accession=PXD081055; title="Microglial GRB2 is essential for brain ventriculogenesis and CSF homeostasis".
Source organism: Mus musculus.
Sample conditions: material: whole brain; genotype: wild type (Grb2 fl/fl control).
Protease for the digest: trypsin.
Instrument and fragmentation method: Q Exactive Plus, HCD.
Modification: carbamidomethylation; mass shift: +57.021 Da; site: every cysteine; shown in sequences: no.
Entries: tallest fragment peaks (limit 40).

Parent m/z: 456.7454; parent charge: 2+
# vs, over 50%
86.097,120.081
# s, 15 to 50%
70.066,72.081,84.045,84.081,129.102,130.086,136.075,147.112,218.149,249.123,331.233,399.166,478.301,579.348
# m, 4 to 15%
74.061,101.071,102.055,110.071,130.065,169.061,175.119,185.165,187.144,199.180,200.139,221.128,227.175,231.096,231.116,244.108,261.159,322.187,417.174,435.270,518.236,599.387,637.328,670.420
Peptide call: EGFTFLAK
Confidence: 99%
Mods: none | Mass error: +1.1 ppm | Intensity explained: 67% | Protein: Ubiquitin-like modifier-activating enzyme ATG7 (Atg7, Q9D906) | Residues: 655-662 | Taxon: Mus musculus | Measured neutral mass: 911.476 Da | Order not fixed by the main ion series: E1-F3
Peaks accounted for:
mz,ion
74.061,Imm-T
84.045,Imm-E-H2O
84.081,Imm-K-NH3
86.097,Imm-L/I
102.055,a1
120.081,Imm-F
129.102,y1-H2O
130.086,y1-NH3
147.112,y1
169.061,b2-H2O
200.139,y2-H2O
218.149,y2
221.128,int FT-CO
249.123,int FT
261.159,int FL
331.233,y3
417.174,b4-H2O
478.301,y4
579.348,y5